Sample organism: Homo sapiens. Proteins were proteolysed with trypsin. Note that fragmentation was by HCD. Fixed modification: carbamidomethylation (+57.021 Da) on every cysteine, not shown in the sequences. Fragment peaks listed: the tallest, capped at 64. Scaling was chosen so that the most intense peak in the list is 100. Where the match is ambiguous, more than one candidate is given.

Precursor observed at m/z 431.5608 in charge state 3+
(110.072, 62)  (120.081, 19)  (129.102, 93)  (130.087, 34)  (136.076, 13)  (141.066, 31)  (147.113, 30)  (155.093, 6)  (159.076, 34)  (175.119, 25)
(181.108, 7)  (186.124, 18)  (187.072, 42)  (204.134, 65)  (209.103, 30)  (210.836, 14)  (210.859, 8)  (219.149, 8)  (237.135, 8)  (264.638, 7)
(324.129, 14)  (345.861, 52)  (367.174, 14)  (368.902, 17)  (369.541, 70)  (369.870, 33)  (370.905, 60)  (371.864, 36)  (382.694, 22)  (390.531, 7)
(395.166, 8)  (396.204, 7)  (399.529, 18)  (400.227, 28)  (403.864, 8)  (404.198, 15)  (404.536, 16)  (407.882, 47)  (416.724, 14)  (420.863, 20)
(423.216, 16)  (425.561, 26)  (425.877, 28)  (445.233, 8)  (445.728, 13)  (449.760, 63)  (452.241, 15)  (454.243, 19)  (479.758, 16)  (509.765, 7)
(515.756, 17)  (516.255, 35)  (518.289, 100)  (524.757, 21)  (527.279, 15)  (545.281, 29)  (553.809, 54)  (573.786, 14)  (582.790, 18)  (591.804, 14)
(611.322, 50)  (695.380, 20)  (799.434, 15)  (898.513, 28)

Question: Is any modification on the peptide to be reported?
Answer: None.

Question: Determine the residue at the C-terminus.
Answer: Lysine [K].

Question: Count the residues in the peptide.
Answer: It contains 12 residues.

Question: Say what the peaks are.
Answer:
110.072  imm(H)
129.102  y1-H2O
130.087  y1-NH3
147.113  y1
159.076  a2
181.108  int. AH-CO
186.124  y2-H2O
187.072  b2
204.134  y2
209.103  int. AH
237.135  int. HV
324.129  int. DAH
345.861  y9^3
367.174  a4
369.541  y10^3
382.694  b7^2
395.166  b4
400.227  y7^2
407.882  y11^3
425.561  precursor-H2O^3
449.760  y8^2
518.289  y9^2
545.281  b10^2
553.809  y10^2
573.786  b11^2
611.322  y11^2
898.513  y8

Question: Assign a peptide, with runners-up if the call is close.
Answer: {"ADAHVNRVPEGK": "confident"}